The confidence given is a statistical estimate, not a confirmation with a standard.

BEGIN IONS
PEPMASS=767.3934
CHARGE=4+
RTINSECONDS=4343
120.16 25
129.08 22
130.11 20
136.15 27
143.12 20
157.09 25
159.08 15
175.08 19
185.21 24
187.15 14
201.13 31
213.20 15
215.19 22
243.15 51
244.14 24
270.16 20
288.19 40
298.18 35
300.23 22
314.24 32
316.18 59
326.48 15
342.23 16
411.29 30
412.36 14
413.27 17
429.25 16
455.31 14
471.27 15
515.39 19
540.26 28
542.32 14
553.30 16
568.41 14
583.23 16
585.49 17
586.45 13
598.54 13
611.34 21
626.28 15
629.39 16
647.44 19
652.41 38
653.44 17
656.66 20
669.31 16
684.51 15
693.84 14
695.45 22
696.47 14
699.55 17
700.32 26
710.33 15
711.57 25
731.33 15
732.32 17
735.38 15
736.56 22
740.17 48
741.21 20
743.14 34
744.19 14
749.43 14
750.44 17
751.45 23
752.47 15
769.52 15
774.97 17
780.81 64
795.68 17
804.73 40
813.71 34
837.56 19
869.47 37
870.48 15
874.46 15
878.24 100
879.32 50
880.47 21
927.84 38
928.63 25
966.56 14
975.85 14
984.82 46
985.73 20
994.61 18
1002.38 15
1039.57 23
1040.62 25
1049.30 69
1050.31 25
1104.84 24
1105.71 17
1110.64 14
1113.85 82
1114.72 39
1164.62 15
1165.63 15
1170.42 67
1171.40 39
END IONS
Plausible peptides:
- EWIEAVLEENVFEGKEGLDQVHQVLR	very strong, 99%
Modifications: none
Intensity explained: 45%
Bonds covered: 18 of 25
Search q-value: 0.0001
Species: Exaiptasia diaphana
Neutral mass: 3065.544 Da
Order not shown by the fragments: E1-W2, E4-A5, G14-E16, G17-L18, D19-Q20, Q23-V24
Peak identities: imm F at 120.16, y1-H2O at 157.09, imm W at 159.08, y1 at 175.08, y2-H2O at 270.16, y2 at 288.19, b2-H2O at 298.18, b2 at 316.18, b3-H2O at 411.29, b3 at 429.25, y4 at 515.39, b4-H2O at 540.26, b5-H2O at 611.34, b5 at 629.39, y5 at 652.41, y5 13C at 653.44, b6-H2O at 710.33, y13++ at 740.17, y19+++ at 743.14, y6 at 751.45, y20+++ at 780.81, y14++ at 804.73, y21+++ at 813.71, y15++ at 878.24, y16++ at 927.84, y17++ at 984.82, y8 at 994.61, y18++ at 1049.30, y19++ at 1113.85, y10 at 1164.62, y20++ at 1170.42

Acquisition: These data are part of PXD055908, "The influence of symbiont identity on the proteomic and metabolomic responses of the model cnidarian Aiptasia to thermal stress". The origin of the sample is Exaiptasia diaphana. Experimental condition: material: host tissue fraction (symbionts removed). Enzyme: trypsin. Precursors were fragmented using HCD; instrument: Orbitrap Fusion Lumos. Fragment m/z values are accurate only to about 0.5.